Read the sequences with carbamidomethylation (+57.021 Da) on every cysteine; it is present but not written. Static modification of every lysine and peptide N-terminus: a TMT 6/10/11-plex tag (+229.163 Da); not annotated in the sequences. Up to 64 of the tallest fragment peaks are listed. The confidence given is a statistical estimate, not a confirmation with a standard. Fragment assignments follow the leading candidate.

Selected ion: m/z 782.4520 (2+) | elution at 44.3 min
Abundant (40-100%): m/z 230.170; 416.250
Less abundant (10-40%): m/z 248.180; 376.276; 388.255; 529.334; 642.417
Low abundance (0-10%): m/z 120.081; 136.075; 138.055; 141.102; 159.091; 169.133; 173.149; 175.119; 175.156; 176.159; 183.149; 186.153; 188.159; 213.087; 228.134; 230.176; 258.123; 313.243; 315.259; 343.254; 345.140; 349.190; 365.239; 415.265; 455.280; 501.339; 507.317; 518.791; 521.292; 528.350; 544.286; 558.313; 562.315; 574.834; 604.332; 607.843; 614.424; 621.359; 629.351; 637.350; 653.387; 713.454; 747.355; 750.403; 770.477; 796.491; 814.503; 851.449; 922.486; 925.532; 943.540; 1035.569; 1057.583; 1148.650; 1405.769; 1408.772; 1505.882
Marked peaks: W immonium = 159.091, whole tag = 230.170, int TEN = 345.140, y1 = 376.276, a1 = 388.255, b1 = 416.250, a2 = 501.339, y2 = 507.317, b2 = 529.334, y8 2+ = 574.834, y3-NH3 = 604.332, a3 = 614.424, y3 = 621.359, b3 = 642.417, b4 = 713.454, y4 = 750.403, b5-H2O = 796.491, b5 = 814.503, y5 = 851.449, y6 = 922.486, b6-H2O = 925.532, b6 = 943.540, y7 = 1035.569, b7 = 1057.583, y8 = 1148.650
ID: WIIATENMK
Estimated confidence: 99%
Modified residues: only the fixed ones | Molecular formula: C66[13C]8H120N14[15N]2O18S | Precursor error: -0.1 ppm | Explained intensity: 71% | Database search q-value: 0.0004 | Taxon: Rattus norvegicus

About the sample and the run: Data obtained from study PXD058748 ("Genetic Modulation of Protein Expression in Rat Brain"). This one is from Rattus norvegicus. Sample details: material: whole brain. Digestion: trypsin. Instrument used: Orbitrap Fusion. Fragmentation used: HCD.